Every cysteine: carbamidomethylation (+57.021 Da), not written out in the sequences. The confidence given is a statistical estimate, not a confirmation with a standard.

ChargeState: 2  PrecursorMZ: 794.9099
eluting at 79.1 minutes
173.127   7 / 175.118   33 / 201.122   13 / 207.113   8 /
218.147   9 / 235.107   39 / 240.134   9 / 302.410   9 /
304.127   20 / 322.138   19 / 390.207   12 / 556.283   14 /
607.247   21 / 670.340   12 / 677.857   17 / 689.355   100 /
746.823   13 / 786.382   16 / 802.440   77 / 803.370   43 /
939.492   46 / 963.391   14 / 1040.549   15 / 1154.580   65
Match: YASINTHLGIEQSR (confidence 80%); alternatively YASINTHIGIEQSR (confidence 20%)
I/L variants: identical fragment masses.
Measured neutral mass: 1587.805 Da
Peak identities (top candidate):
y1: 175.118
y3: 390.207
y6: 689.355
y7: 802.440
y8: 939.492
y9: 1040.549
y10: 1154.580
y12^2: 677.857
b2: 235.107
b3: 322.138
b3-H2O: 304.127
a2: 207.113
precursor-NH3^2: 786.382
SI-CO internal: 173.127
SI internal: 201.122

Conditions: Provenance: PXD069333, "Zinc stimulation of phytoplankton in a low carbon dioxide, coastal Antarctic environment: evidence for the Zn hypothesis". Sample details: organism: marine phytoplankton community (marine metagenome); material: seawater particulate biomass on GFF filter; setting: coastal Antarctic surface ocean, shipboard incubation. The peptides result from digestion with trypsin. Spectrometer: Orbitrap Fusion.